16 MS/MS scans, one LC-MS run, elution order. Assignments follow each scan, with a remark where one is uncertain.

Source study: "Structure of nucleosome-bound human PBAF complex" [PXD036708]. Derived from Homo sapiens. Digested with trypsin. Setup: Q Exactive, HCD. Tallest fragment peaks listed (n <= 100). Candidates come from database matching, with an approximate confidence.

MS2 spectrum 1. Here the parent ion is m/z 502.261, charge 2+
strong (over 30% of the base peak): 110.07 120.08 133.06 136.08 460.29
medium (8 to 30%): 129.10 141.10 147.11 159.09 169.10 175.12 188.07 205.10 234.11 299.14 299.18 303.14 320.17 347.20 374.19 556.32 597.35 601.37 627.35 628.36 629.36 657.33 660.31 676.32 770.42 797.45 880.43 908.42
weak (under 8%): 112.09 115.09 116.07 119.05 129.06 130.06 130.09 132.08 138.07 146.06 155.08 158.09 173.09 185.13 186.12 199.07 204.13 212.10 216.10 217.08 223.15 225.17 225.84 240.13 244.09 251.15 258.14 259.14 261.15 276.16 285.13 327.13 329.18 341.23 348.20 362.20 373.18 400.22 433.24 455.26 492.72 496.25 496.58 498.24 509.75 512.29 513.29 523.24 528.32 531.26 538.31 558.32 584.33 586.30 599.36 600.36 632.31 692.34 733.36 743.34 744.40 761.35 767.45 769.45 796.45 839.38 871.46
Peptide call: KEAAWAITN (good)
Peak annotations:
y1 133.06
immonium W 159.09
y2-H2O 216.10
y2-NH3 217.08
y2 234.11
b2-H2O 240.13
b2 258.14
b6-H2O++ 320.17
b3 329.18
b4 400.22
b5 586.30
b6 657.33
b7 770.42
b8 871.46

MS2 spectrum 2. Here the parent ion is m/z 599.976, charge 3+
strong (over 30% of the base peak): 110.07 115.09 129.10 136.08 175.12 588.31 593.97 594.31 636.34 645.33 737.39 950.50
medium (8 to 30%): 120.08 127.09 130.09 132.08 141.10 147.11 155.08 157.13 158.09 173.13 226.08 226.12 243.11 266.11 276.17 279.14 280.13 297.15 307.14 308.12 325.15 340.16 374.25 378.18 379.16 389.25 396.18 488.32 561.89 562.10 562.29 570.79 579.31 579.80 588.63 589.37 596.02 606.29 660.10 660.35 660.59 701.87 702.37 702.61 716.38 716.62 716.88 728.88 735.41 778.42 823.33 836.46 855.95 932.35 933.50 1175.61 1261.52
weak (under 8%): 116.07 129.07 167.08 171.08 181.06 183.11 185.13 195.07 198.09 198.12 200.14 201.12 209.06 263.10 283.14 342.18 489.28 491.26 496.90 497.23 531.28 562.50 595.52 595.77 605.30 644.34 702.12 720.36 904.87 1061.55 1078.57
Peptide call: no peptide assigned

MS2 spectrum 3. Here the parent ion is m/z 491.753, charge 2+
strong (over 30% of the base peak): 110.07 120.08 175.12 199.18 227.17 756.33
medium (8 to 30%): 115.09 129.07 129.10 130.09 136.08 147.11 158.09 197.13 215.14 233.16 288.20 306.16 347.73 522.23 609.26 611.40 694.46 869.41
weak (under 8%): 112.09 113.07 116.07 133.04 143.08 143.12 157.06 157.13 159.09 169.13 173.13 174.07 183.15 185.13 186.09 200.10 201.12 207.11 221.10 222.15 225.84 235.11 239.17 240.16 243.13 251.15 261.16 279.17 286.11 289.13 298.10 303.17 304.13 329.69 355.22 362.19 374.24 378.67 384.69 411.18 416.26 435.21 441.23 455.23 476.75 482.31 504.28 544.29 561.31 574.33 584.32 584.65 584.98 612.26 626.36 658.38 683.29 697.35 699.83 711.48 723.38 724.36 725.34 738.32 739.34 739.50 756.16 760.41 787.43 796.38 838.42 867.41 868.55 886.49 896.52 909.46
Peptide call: ILFSSEMR (firm)
Protein: Protein polybromo-1 (PBRM1, Q86U86); Organism: Homo sapiens
Peak annotations:
immonium R-NH3 112.09
immonium F 120.08
y1-NH3 158.09
y1 175.12
a2 199.18
int(FS-CO) 207.11
b2 227.17
int(LF-CO) 233.16
int(FS) 235.11
int(LF) 261.16
y2-NH3 289.13
y2 306.16
b3 374.24
y6++ 378.67
y4 522.23
y5 609.26
y6-H2O 738.32
y6 756.33
y7 869.41

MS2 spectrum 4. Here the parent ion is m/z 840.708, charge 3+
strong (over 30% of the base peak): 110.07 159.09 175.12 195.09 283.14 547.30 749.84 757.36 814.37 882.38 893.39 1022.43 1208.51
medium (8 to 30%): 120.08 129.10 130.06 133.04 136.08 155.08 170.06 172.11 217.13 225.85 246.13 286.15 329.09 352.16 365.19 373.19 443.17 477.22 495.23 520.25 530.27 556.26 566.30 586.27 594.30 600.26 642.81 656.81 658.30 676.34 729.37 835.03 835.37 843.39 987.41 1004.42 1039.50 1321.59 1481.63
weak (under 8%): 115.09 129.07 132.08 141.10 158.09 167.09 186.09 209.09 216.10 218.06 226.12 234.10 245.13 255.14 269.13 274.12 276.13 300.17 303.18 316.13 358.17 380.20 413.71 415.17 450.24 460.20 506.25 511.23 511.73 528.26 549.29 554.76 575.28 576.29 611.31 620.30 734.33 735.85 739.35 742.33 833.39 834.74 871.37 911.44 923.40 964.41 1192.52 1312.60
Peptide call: HGGKDVYPGQC[Carbamidomethyl]LWEGC[Carbamidomethyl]EPFQR (firm)
Protein: AT-rich interactive domain-containing protein 2 (ARID2, Q68CP9); Organism: Homo sapiens
Peak annotations:
immonium H 110.07
immonium F 120.08
immonium C(cam) 133.04
immonium Y 136.08
int(PG) 155.08
y1-NH3 158.09
immonium W 159.09
a2 167.09
y1 175.12
int(GQ) 186.09
b2 195.09
int(PF-CO) 217.13
int(GC[Carbamidomethyl]) 218.06
b3-H2O 234.10
int(PF) 245.13
int(C[Carbamidomethyl]L-CO) 246.13
int(C[Carbamidomethyl]L) 274.12
int(FQ) 276.13
int(PGQ) 283.14
y2-NH3 286.15
int(LW) 300.17
y2 303.18
int(WE) 316.13
int(GGKD) 358.17
b4 380.20
int(PGQC[Carbamidomethyl]) 443.17
y3 450.24
int(C[Carbamidomethyl]LW) 460.20
b5-H2O 477.22
b5 495.23
b10++ 520.25
y4-NH3 530.27
y4 547.30
int(PGQC[Carbamidomethyl]L) 556.26
a6 566.30
b6-H2O 576.29
b6 594.30
b11++ 600.26
b12++ 656.81
y5 676.34
a7 729.37
b7-H2O 739.35
b13++ 749.84
b7 757.36
b14++ 814.37
precursor-NH3+++ 835.03
precursor-NH3+++ iso1 835.37
y14++ 882.38
y7 893.39
b9 911.44
b17++ 987.41
y8-H2O 1004.42
y8 1022.43
b10 1039.50
y9 1208.51
b12 1312.60
y10 1321.59
y11 1481.63

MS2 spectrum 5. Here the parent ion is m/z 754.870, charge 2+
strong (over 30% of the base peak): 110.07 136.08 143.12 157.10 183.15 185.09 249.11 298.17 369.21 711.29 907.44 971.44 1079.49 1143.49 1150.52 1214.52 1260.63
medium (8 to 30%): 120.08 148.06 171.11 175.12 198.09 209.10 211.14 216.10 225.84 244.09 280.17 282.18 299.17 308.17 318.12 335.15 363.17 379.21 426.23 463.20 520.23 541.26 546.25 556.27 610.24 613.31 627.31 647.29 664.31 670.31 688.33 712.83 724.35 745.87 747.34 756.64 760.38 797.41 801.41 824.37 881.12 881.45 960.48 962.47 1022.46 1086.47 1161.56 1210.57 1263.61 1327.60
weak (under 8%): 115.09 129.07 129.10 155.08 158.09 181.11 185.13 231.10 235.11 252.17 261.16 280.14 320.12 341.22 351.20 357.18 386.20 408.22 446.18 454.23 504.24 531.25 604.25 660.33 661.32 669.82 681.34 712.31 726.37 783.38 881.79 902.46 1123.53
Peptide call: GLQSYYAVAHAVTE (firm)
Protein: SWI/SNF-related matrix-associated actin-dependent regulator of chromatin subfamily A member 4 (SMARCA4, P51532); Organism: Homo sapiens
Peak annotations:
immonium H 110.07
immonium Y 136.08
a2 143.12
y1 148.06
b2 171.11
y2-H2O 231.10
y2 249.11
b3 299.17
int(VAH) 308.17
int(AVAH) 379.21
b4 386.20
b5-H2O 531.25
y5 556.27
y6 627.31
y12++ 669.82
b13++ 681.34
y7 726.37
precursor-H2O++ 745.87
y8 797.41
y9 960.48
y10 1123.53
b11 1161.56
y11 1210.57
b12 1260.63

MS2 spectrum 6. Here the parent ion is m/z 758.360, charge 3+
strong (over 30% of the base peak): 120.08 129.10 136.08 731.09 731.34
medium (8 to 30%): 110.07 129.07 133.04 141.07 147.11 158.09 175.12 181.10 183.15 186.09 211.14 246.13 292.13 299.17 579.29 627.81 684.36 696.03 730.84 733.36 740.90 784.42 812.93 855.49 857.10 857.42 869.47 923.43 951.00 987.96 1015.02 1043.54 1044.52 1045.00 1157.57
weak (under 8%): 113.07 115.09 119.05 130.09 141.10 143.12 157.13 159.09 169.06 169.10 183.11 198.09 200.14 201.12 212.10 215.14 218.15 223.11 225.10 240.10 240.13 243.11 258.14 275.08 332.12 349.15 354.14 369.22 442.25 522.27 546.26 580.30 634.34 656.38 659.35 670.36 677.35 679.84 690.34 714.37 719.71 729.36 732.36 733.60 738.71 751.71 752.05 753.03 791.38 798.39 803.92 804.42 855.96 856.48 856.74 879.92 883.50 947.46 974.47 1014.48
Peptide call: NALESYAFNM[Carbamidomethyl]KSAVEDEGLK (speculative); else NALESYAFNMK[Carbamidomethyl]SAVEDEGLK (speculative)
Peak annotations (first sequence):
immonium F 120.08
y1-H2O 129.10
y1-NH3 130.09
immonium Y 136.08
y1 147.11
a2 158.09
b2-NH3 169.06
b2 186.09
int(SAV-H2O) 240.13
int(SAV) 258.14
b3 299.17
b7-H2O 731.34
y14++ 798.39
y15++ 879.92
y16++ 923.43
y9 947.46
y17++ 987.96

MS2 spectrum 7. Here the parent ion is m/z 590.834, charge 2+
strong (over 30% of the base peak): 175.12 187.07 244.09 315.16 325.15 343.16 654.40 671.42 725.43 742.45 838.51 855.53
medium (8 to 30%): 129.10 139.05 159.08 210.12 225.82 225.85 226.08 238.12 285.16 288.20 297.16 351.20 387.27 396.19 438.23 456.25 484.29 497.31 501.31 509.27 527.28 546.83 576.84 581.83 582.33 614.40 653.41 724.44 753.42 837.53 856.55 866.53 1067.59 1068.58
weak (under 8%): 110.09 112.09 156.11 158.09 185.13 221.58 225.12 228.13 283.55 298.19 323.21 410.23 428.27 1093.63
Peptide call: unknown

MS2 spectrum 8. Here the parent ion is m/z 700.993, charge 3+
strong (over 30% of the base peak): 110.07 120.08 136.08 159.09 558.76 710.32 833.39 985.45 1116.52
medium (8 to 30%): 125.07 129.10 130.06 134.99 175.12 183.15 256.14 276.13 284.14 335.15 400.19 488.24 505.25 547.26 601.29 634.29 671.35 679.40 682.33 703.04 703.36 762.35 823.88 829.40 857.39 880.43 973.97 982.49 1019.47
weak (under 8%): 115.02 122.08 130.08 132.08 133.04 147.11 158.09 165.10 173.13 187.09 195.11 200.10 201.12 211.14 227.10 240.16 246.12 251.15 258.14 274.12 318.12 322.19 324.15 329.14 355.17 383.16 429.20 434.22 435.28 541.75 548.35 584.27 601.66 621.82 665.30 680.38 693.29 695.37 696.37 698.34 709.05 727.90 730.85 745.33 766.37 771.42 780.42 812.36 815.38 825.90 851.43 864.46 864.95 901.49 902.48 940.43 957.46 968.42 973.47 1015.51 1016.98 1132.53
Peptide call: [Carbamyl]-RAEFYFQPWAQEAVC[Carbamidomethyl]R (good)
Protein: SWI/SNF-related matrix-associated actin-dependent regulator of chromatin subfamily D member 1 (SMARCD1, Q96GM5); Organism: Homo sapiens
Peak annotations:
immonium F 120.08
immonium C(cam) 133.04
immonium Y 136.08
y1-NH3 158.09
immonium W 159.09
y1 175.12
int(AQ) 200.10
int(PW-CO) 256.14
int(FQ) 276.13
int(PW) 284.14
y2-NH3 318.12
int(AQE) 329.14
y2 335.15
int(PWA) 355.17
b3-NH3 383.16
b3 400.19
b6++ 429.20
y3 434.22
y4 505.25
b8++ 541.75
b4 547.26
y9++ 558.76
y5 634.29
a5 682.33
b5-NH3 693.29
b5 710.32
y6-NH3 745.33
y6 762.35
y7-H2O 815.38
a6 829.40
y7 833.39
b6 857.39
a7 957.46
b7-NH3 968.42
b7 985.45
y8 1019.47
y9 1116.52

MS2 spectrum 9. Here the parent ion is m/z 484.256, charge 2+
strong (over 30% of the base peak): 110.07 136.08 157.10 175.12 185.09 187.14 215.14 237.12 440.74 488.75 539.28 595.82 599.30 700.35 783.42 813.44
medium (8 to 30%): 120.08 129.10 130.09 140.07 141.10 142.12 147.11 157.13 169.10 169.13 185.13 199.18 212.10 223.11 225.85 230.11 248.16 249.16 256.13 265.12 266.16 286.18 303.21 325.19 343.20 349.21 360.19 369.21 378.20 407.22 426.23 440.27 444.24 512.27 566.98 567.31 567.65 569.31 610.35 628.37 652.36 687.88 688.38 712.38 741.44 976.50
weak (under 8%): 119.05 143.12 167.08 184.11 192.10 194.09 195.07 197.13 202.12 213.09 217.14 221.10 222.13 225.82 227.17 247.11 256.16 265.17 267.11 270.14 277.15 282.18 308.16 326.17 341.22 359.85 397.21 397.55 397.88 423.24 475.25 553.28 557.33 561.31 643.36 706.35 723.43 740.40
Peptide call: SPALSYTTK (firm)
Protein: Protein polybromo-1 (PBRM1, Q86U86); Organism: Homo sapiens
Peak annotations:
y1-H2O 129.10
y1-NH3 130.09
immonium Y 136.08
y1 147.11
a2 157.10
b2-H2O 167.08
b2 185.09
y2 248.16
b3 256.13
int(PAL) 282.18
a4 341.22
y3 349.21
b4 369.21
y8++ 440.74
precursor-H2O++ 475.25
y4 512.27
y5 599.30
y6 712.38
y7 783.42

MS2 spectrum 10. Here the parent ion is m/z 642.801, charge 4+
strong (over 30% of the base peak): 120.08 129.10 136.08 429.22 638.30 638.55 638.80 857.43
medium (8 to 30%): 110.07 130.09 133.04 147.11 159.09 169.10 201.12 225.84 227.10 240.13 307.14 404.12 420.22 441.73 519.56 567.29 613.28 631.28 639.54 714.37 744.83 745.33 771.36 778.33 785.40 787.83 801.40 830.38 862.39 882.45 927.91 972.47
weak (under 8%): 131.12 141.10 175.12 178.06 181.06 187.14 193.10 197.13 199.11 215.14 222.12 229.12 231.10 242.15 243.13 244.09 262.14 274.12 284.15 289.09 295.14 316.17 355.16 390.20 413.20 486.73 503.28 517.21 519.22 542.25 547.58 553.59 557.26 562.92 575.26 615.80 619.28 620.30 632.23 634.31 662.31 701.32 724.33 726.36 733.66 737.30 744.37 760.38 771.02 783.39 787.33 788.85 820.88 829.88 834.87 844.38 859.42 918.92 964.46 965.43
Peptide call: EKLTELMFEHYNIPAFFLC[Carbamidomethyl]K plus a calcium ion in place of two protons (+37.947 Da), site not determined (good)
Protein: Actin-like protein 6A (ACTL6A, O96019); Organism: Homo sapiens
Peak annotations:
immonium H 110.07
immonium F 120.08
y1-H2O 129.10
y1-NH3 130.09
immonium C(cam) 133.04
immonium Y 136.08
int(PA-CO) 141.10
y1 147.11
int(PA) 169.10
int(LT-CO) 187.14
int(LT-H2O) 197.13
int(LT) 215.14
int(TE) 231.10
b2-H2O 240.13
int(EL) 243.13
int(LC[Carbamidomethyl]) 274.12
y4++ 284.15
int(FF) 295.14
y2 307.14
int(PAF) 316.17
y3 420.22
y7++ 441.73
b13+++ 562.92
y4 567.29
y13+++ 575.26
precursor-H2O++++ 638.30
precursor-NH3++++ 638.55
precursor-NH3++++ iso1 638.80
y5 714.37
y18+++ 771.02
y18+++ iso1 771.36
b12-H2O++ 778.33
y6 785.40
b12++ 787.33
b12++ iso1 787.83
y12++ 788.85
b13-H2O++ 834.87
y13++ 862.39
y7 882.45
b15-H2O++ 918.92
b15++ 927.91

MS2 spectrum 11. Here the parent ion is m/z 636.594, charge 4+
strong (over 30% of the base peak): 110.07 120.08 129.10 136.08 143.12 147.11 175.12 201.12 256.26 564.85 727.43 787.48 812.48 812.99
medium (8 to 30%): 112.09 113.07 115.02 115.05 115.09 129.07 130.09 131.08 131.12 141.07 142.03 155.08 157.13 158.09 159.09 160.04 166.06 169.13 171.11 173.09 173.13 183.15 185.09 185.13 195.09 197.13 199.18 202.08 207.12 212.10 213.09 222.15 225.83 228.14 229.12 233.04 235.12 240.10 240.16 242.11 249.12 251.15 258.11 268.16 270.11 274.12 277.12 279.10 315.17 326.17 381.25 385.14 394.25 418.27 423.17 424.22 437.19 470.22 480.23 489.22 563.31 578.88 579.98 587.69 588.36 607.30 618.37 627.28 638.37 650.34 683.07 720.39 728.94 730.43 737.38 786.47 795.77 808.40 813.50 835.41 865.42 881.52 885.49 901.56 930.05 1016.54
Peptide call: GT[Dehydrated]EDITSPHGIPLDLLDRVMIIR (speculative); else GTED[Dehydrated]ITSPHGIPLDLLDRVMIIR (speculative)
Peak annotations (first sequence):
immonium H 110.07
immonium R-NH3 112.09
a2 113.07
b2 141.07
y1-NH3 158.09
y1 175.12
a3 242.11
int(GIP) 268.16
b3 270.11
int(PLD) 326.17
int(GIPL) 381.25
b4 385.14
y6++ 394.25
b10++ 489.22
y9++ 564.85
y12++ 727.43
y14++ 812.48
y14++ iso1 812.99
y7-NH3 885.49

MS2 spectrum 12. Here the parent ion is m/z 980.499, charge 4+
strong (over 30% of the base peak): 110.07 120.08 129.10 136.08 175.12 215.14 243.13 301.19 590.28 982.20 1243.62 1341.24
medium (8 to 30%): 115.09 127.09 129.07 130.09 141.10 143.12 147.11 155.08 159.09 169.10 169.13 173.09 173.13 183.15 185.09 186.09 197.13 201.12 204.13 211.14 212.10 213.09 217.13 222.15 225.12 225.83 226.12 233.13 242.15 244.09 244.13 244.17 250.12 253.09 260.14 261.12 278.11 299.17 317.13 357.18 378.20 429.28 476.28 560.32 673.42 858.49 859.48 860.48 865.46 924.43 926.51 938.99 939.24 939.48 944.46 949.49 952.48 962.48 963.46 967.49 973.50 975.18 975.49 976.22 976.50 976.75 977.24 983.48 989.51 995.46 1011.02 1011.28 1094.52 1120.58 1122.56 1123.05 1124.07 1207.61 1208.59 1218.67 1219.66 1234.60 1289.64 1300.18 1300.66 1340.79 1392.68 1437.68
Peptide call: EIIQDVTLHDLDVANARPQGGQDILSMMGQLMK[Carbamidomethyl]PK (speculative)
Peak annotations:
immonium H 110.07
y1-H2O 129.10
y1-NH3 130.09
y1 147.11
a2 215.14
b2-H2O 225.12
b2 243.13
y2 244.17
int(GQL) 299.17
int(MGQ) 317.13
int(IQD) 357.18
y3 429.28
y4 560.32
y5 673.42
y7 858.49
b17++ 952.48
y8 989.51
y9 1120.58
y10 1207.61
b23-H2O++ 1234.60
b23++ 1243.62
b24++ 1300.18
b12 1392.68

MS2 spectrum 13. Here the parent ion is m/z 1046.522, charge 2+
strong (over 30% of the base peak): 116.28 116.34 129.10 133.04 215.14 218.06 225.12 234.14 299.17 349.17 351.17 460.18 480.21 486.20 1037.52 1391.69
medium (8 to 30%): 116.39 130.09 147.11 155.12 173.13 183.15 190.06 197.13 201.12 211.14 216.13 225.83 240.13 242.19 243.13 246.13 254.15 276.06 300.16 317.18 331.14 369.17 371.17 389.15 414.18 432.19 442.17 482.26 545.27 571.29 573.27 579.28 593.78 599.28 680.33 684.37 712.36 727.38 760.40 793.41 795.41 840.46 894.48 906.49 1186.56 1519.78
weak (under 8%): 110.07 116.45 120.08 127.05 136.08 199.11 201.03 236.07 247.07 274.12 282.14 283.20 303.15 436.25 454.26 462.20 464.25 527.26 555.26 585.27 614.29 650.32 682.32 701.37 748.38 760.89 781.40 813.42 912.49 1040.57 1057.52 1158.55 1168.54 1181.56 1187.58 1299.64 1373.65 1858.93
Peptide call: ELGC[Carbamidomethyl]IKPLC[Carbamidomethyl]DLLTVMDSK (firm)
Protein: Importin subunit alpha-5 (KPNA1, P52294); Organism: Homo sapiens
Peak annotations:
y1-H2O 129.10
y1-NH3 130.09
immonium C(cam) 133.04
y1 147.11
int(TV-CO) 173.13
int(PL-CO) 183.15
int(GC[Carbamidomethyl]-CO) 190.06
int(TV) 201.12
int(PL) 211.14
a2 215.14
y2-H2O 216.13
int(GC[Carbamidomethyl]) 218.06
b2-H2O 225.12
y2 234.14
int(IK) 242.19
b2 243.13
int(C[Carbamidomethyl]I-CO) 246.13
int(MD) 247.07
int(C[Carbamidomethyl]I) 274.12
int(C[Carbamidomethyl]D) 276.06
b3-H2O 282.14
b3 300.16
int(LGC[Carbamidomethyl]) 331.14
y3 349.17
int(PLC[Carbamidomethyl]) 371.17
int(LC[Carbamidomethyl]D) 389.15
a4 432.19
b4-H2O 442.17
b4 460.18
y4-H2O 462.20
y4 480.21
int(PLC[Carbamidomethyl]D) 486.20
b9-H2O++ 527.26
a5 545.27
b5-H2O 555.26
b5 573.27
y5 579.28
b10-NH3++ 585.27
b10++ 593.78
int(PLC[Carbamidomethyl]DL) 599.28
b11++ 650.32
y6 680.33
b6 701.37
int(PLC[Carbamidomethyl]DLL) 712.36
b13-H2O++ 748.38
y13++ 760.40
b7-NH3 781.40
y7 793.41
b8-NH3 894.48
y8 906.49
precursor-H2O++ 1037.52
b10-H2O 1168.54
y10 1181.56
b10 1186.56
b11 1299.64
y12 1391.69
y13 1519.78

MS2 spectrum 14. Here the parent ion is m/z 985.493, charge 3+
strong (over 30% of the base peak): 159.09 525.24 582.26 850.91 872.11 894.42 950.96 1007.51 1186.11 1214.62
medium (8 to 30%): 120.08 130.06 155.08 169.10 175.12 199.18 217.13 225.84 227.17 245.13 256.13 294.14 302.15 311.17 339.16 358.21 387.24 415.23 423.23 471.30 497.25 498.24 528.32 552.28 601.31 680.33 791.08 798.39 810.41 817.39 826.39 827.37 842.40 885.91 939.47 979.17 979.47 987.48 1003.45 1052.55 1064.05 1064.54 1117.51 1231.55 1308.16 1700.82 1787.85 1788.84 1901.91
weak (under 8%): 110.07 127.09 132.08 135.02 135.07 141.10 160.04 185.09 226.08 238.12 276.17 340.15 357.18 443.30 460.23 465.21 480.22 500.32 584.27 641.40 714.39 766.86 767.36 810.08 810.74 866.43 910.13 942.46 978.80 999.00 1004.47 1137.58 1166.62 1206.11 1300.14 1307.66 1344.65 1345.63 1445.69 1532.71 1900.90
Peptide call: no confident match

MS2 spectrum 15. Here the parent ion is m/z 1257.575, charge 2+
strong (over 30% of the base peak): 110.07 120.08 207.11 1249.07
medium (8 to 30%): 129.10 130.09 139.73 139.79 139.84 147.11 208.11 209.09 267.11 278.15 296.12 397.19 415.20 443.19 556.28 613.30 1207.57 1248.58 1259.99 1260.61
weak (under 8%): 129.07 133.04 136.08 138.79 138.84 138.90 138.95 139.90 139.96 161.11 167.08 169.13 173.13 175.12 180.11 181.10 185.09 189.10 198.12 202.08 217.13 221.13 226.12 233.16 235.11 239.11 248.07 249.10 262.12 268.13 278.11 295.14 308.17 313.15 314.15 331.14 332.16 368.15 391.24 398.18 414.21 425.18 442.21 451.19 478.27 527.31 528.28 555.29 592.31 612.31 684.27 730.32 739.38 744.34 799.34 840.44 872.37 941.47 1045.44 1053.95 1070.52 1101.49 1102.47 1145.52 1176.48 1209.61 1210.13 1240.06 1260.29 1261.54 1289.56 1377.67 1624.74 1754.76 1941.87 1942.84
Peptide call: QPSFLGMESC[Carbamidomethyl]GIHETTFNSIMK (firm)
Peak annotations:
immonium H 110.07
immonium F 120.08
y1-H2O 129.10
y1-NH3 130.09
immonium C(cam) 133.04
y1 147.11
int(PS-H2O) 167.08
int(PS) 185.09
a2 198.12
int(NS) 202.08
int(SF-CO) 207.11
b2-H2O 208.11
b2-NH3 209.09
b2 226.12
int(SF) 235.11
int(HE-CO) 239.11
int(SC[Carbamidomethyl]) 248.07
int(HE-H2O) 249.10
int(FN) 262.12
int(HE) 267.11
y2 278.15
b3-H2O 295.14
b3-NH3 296.12
int(GIH) 308.17
b3 313.15
int(PSF-H2O) 314.15
int(C[Carbamidomethyl]GI) 331.14
int(PSF) 332.16
int(HET) 368.15
y3 391.24
b4-H2O 442.21
b4-NH3 443.19
y4 478.27
b5-H2O 555.29
b5-NH3 556.28
y5 592.31
b6-H2O 612.31
b6-NH3 613.30
y6 739.38
b7-NH3 744.34
y8 941.47
b19-NH3++ 1053.95
y9 1070.52
y19++ 1101.49
b11-H2O 1176.48
y10 1207.57
precursor-H2O++ 1248.58
precursor-NH3++ 1249.07
b12-H2O 1289.56
y12 1377.67
y14 1624.74
y17 1941.87

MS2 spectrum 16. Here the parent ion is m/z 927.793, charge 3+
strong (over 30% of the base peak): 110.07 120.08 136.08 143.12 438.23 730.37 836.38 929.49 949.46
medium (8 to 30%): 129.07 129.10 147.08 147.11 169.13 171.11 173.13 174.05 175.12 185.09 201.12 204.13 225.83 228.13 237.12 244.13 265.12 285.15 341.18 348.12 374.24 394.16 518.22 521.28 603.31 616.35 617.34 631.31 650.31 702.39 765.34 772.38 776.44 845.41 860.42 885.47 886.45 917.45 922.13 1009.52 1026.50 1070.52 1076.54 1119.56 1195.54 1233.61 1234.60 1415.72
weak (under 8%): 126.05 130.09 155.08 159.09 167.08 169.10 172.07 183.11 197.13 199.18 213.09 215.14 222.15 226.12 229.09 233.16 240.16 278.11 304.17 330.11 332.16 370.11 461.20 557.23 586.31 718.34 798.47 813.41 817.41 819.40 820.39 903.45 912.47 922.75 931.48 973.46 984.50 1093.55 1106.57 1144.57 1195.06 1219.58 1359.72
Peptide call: GLEW[Dioxidation]LVSLYNNNLNGILADEM[Oxidation]GLGK (good)
Protein: SWI/SNF-related matrix-associated actin-dependent regulator of chromatin subfamily A member 4 (SMARCA4, P51532); Organism: Homo sapiens
Peak annotations:
y1-H2O 129.10
y1-NH3 130.09
immonium Y 136.08
a2 143.12
y1 147.11
immonium W 159.09
b2 171.11
y2 204.13
int(GLG) 228.13
int(LNG) 285.15
y4 374.24
int(LEW[Dioxidation]) 461.20
b4 518.22
y5 521.28
a5 603.31
b5 631.31
y6 650.31
b6 730.37
y7 765.34
y8-CH4SO 772.38
b7 817.41
y8 836.38
b8-H2O 912.47
y17-H2O++ 917.45
precursor-NH3+++ 922.13
y9 949.46
y19++ 1026.50
b9 1093.55
y11 1119.56
y12 1233.61